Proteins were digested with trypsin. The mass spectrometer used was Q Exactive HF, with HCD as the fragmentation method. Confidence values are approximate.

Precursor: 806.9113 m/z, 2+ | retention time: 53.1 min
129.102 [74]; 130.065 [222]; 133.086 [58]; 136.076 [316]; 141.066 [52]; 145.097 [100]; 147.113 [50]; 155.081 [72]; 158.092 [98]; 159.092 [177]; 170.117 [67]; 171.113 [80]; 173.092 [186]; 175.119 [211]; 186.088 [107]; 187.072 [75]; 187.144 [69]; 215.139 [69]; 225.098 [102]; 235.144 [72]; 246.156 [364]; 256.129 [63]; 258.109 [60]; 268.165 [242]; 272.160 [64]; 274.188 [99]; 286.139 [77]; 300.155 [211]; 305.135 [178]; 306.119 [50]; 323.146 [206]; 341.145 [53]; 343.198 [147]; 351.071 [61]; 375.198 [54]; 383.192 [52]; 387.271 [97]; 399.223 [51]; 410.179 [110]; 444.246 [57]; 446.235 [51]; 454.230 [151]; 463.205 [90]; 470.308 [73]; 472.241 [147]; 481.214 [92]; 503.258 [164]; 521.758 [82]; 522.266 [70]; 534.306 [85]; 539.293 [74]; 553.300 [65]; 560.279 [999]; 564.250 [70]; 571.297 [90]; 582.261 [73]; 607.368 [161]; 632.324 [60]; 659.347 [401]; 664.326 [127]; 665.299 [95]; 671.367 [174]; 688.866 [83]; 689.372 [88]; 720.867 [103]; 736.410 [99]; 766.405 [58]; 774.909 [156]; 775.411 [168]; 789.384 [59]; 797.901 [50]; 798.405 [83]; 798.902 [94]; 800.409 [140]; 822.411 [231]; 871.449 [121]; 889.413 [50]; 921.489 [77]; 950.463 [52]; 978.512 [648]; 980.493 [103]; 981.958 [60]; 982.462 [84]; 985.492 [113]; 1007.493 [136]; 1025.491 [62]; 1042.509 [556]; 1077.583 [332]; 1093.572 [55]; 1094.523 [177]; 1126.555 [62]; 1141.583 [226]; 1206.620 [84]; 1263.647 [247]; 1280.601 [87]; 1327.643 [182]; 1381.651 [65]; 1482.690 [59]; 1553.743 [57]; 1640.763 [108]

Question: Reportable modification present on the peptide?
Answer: Yes (oxidation on M12).

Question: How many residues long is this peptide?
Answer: It contains 15 residues.

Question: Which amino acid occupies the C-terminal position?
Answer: V, valine.

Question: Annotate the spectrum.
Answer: 145.10 is a2, 155.08 is b2-H2O, 173.09 is b2, 268.17 is b3-H2O, 272.16 is internal TLG, 274.19 is y2, 286.14 is internal GEV, 300.16 is internal LGE, 343.20 is b4, 387.27 is y3, 399.22 is internal LGEV, 444.25 is a5, 454.23 is b5-H2O, 470.31 is y4-CH4SO, 472.24 is b5, 521.76 is y9^2, 534.31 is y4, 539.29 is y10-CH4SO^2, 553.30 is b6-H2O, 571.30 is y10^2, 607.37 is y5-CH4SO, 632.32 is y12-CH4SO^2, 664.33 is y12^2, 671.37 is y5, 688.87 is y13-CH4SO^2, 689.37 is y13-CH4SO^2 isotope, 720.87 is y13^2, 736.41 is y6-CH4SO, 774.91 is prec-CH4SO^2, 775.41 is prec-CH4SO^2 isotope, 797.90 is prec-H2O^2, 798.41 is prec-H2O^2 isotope, 798.90 is prec-H2O^2 2nd isotope, 800.41 is y6, 871.45 is y7, 921.49 is y8-CH4SO, 978.51 is y9-CH4SO, 985.49 is y8, 1025.49 is y9-NH3, 1042.51 is y9, 1077.58 is y10-CH4SO, 1141.58 is y10, 1206.62 is y11-CH4SO, 1263.65 is y12-CH4SO, 1327.64 is y12

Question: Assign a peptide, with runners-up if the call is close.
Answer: ATLGEVGNAEHM[+15.9949]LRV
Confidence: 99%
Lower-ranked matches: n/a